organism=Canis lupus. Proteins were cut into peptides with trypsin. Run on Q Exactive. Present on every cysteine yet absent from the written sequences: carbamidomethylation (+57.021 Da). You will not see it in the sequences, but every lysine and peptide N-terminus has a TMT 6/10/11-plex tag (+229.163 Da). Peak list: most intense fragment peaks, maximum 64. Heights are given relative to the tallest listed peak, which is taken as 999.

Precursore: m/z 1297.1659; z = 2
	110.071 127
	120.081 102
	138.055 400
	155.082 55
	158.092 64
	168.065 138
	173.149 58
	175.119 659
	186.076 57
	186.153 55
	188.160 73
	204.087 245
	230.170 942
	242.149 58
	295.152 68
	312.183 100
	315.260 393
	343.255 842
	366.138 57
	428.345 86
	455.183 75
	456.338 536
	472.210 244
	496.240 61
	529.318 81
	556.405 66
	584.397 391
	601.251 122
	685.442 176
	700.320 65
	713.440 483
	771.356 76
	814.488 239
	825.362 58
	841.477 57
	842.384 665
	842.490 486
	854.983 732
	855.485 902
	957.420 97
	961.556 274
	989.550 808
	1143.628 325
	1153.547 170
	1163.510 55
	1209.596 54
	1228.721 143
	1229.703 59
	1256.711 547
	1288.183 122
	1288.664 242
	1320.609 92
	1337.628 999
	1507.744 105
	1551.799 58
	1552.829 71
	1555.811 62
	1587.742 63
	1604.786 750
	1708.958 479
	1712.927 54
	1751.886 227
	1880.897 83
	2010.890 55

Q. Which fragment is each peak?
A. y1 at 175.119, y3 at 472.210, y4 at 601.251, y5 at 700.320, y6 at 771.356, y8 at 957.420, y10 at 1153.547, y12 at 1337.628, y14 at 1507.744, y15 at 1604.786, y17 at 1880.897, b1 at 343.255, b2 at 456.338, b3 at 584.397, b4 at 713.440, b5 at 842.490, b6 at 989.550, b8 at 1143.628, b9 at 1256.711, y1-NH3 at 158.092, y2-NH3 at 295.152, y3-NH3 at 455.183, y7-NH3 at 825.362, y12-NH3 at 1320.609, a1 at 315.260, a2 at 428.345, a3 at 556.405, a4 at 685.442, a5 at 814.488, a6 at 961.556, a9 at 1228.721, precursor-NH3(2+) at 1288.664, internal-PG at 155.082, internal-LQ at 242.149, internal-PSPVD at 496.240, imm. H at 110.071, imm. F at 120.081, whole tag at 230.170

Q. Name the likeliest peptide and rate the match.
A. LLQEEFPGIPSPVDAAVECHR (prob. 99%)